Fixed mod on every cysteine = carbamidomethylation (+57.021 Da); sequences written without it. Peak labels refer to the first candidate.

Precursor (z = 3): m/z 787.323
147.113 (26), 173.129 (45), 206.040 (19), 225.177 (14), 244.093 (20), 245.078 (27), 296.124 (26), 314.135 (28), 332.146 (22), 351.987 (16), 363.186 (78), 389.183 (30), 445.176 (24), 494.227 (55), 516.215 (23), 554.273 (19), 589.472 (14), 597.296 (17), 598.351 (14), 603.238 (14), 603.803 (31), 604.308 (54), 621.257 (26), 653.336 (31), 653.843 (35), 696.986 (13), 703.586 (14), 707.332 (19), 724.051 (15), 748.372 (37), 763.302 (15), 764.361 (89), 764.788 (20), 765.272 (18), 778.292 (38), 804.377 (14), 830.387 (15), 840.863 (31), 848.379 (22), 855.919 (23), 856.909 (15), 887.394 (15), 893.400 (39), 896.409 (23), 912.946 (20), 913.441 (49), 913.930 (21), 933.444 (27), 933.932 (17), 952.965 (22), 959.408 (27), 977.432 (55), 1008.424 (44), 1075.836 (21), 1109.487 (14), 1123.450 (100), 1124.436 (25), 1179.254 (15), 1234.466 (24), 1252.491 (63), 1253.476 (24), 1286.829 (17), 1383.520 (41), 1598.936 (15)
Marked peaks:
147.113 y1
363.186 y3
494.227 y4
707.332 y6
764.361 y7
893.400 y8
1008.424 y9
1123.450 y10
1252.491 y11
1383.520 y12
332.146 b3
621.257 b6
848.379 b8
977.432 b9
1234.466 y11-H2O
314.135 b3-H2O
445.176 b4-H2O
516.215 b5-H2O
603.238 b6-H2O
830.387 b8-H2O
959.408 b9-H2O
244.093 NE internal
245.078 ED internal
Possible peptides: {"ETTMASLNEMEDDEGNVMSEK": "high, 99%"}
Intensity explained: 48%
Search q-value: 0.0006
Residues the ladder does not order: E1-T3, M4-S6, L7-N8, N16-V17, S19-E20

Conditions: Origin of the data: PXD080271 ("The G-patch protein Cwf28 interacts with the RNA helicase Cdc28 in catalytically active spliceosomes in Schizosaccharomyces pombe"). This sample is of Schizosaccharomyces pombe origin. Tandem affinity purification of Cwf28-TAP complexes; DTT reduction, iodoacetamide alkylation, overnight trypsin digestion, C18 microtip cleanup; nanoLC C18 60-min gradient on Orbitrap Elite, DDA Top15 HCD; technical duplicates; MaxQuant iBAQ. The sample: strain: h- cwf28-TAP::KanMX4; genotype: Cwf28 C-terminally TAP-tagged; material: tandem affinity purification eluate from cells; treatment: bait: Cwf28-TAP; medium: YE + 5S, 32 °C; extract: tandem affinity purification, tryptic digest. Proteins were digested with trypsin. Instrument: LTQ Orbitrap Elite; fragmentation: HCD.